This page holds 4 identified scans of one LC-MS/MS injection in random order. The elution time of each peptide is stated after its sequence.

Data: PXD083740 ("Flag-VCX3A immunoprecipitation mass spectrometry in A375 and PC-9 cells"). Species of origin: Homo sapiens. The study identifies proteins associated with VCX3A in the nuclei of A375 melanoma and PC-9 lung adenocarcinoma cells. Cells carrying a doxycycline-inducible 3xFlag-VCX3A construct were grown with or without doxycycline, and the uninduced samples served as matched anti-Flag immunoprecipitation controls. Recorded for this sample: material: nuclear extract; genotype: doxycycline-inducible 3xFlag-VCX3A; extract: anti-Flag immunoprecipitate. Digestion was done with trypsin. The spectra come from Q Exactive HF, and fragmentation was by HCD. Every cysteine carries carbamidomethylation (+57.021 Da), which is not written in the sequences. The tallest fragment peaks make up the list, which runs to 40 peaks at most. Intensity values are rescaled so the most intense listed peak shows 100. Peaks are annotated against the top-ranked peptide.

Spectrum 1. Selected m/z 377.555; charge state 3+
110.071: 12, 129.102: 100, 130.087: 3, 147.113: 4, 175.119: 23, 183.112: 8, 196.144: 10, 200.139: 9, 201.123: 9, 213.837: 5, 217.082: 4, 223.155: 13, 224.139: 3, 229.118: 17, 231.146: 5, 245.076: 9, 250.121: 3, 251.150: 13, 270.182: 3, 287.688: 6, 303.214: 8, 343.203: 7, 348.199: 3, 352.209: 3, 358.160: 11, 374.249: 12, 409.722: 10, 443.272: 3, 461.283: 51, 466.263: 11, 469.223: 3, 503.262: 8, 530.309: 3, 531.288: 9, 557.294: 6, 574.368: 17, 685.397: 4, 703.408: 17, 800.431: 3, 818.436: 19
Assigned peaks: 175.119 -> y(1) +R; 303.214 -> y(2) +K; 374.249 -> y(3) +A; 461.283 -> y(4) +S; 231.146 -> y(4)++; 574.368 -> y(5) +L; 287.688 -> y(5)++; 703.408 -> y(6) +E; 352.209 -> y(6)++; 818.436 -> y(7) +D; 409.722 -> y(7)++; 466.263 -> y(8)++ +L; 530.309 -> y(9)++ +K; 200.139 -> b(2) +AK; 557.294 -> b(5) +LDE; 443.272 -> y(4)-H2O; 685.397 -> y(6)-H2O; 343.203 -> y(6)-H2O++; 800.431 -> y(7)-H2O; 183.112 -> b(2)-NH3; 201.123 -> internal LS; 217.082 -> internal DE-CO; 229.118 -> internal LD; 245.076 -> internal DE; 358.160 -> internal LDE
Potential peptides:
- AKLDELSAKR [very high]
Retention time: 14.7 min

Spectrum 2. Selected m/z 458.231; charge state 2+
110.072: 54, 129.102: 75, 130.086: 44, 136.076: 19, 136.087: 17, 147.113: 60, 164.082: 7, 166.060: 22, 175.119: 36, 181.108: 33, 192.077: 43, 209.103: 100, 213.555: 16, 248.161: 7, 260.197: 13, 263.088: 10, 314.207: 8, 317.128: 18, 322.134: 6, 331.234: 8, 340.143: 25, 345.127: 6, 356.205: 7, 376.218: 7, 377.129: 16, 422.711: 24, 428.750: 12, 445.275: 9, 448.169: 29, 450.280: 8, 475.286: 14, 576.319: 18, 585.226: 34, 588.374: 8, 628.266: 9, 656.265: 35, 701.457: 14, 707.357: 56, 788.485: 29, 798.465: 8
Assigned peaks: 147.113 -> y(1) +K; 260.197 -> y(2) +I; 331.234 -> y(3) +A; 445.275 -> y(4) +N; 576.319 -> y(5) +M; 707.357 -> y(6) +M; 422.711 -> y(7)++ +H; 209.103 -> b(2) +AH; 340.143 -> b(3) +M; 585.226 -> b(5) +MN; 656.265 -> b(6) +A; 129.102 -> y(1)-H2O; 130.086 -> y(1)-NH3; 314.207 -> y(3)-NH3; 322.134 -> b(3)-H2O; 181.108 -> a(2); 628.266 -> a(6); 263.088 -> internal MM; 317.128 -> internal MNA; 377.129 -> internal MMN; 448.169 -> internal MMNA; 110.072 -> imm. H
Potential peptides:
- AHMMNAIK [very high]
Another precursor seems to contribute: KSLLVQTK (2+), giving 248.161 -> y(2); 376.218 -> y(3); 475.286 -> y(4); 588.374 -> y(5); 701.457 -> y(6); 788.485 -> y(7)
Retention time: 14.6 min

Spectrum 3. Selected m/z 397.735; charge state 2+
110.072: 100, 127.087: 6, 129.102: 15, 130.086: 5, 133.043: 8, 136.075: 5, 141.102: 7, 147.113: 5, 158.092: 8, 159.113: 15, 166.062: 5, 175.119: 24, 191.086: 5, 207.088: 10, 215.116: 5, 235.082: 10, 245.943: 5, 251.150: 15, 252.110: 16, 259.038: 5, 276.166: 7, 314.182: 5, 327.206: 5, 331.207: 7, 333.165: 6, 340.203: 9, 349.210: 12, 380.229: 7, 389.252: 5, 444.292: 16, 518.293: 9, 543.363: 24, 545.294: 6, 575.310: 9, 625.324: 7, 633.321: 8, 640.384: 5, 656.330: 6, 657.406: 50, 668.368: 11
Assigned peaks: 175.119 -> y(1) +R; 331.207 -> y(3) +VG; 444.292 -> y(4) +I; 543.363 -> y(5) +V; 657.406 -> y(6) +N; 252.110 -> b(2) +HN; 158.092 -> y(1)-NH3; 215.116 -> y(2)-NH3; 314.182 -> y(3)-NH3; 640.384 -> y(6)-NH3; 235.082 -> b(2)-NH3; 333.165 -> b(3)-H2O; 327.206 -> internal NVI; 110.072 -> imm. H
Potential peptides:
- HNVIVGR [very high]
Retention time: 8.5 min

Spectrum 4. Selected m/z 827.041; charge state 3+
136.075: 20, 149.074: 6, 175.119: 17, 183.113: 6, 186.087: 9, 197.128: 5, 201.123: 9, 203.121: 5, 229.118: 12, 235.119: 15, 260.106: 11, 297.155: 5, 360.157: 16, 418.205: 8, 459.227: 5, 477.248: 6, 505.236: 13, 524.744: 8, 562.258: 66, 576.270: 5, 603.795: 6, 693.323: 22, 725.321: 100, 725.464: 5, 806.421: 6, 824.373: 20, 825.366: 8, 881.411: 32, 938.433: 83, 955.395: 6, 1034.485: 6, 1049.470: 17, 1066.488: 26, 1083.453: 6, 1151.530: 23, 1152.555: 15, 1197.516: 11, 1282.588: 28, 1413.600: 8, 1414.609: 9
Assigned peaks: 175.119 -> y(1) +R; 418.205 -> y(4) +GGE; 505.236 -> y(5) +S; 562.258 -> y(6) +G; 725.321 -> y(7) +Y; 881.411 -> y(9) +GV; 938.433 -> y(10) +G; 1066.488 -> y(11) +Q; 1197.516 -> y(12) +M; 229.118 -> b(2) +LD; 360.157 -> b(3) +M; 459.227 -> b(4) +V; 806.421 -> b(7) +PHL; 1151.530 -> b(10) +ETD; 576.270 -> b(10)++; 1282.588 -> b(11) +M; 1049.470 -> y(11)-NH3; 524.744 -> y(11)-H2O++; 201.123 -> a(2); 186.087 -> internal QG; 197.128 -> internal VP; 235.119 -> internal PH; 260.106 -> internal MQ; 477.248 -> internal PHLE; 693.323 -> internal PHLETD; 136.075 -> imm. Y
Potential peptides:
- LDMVPHLETDMMQGGVYGSGGER [very high]
Retention time: 43.6 min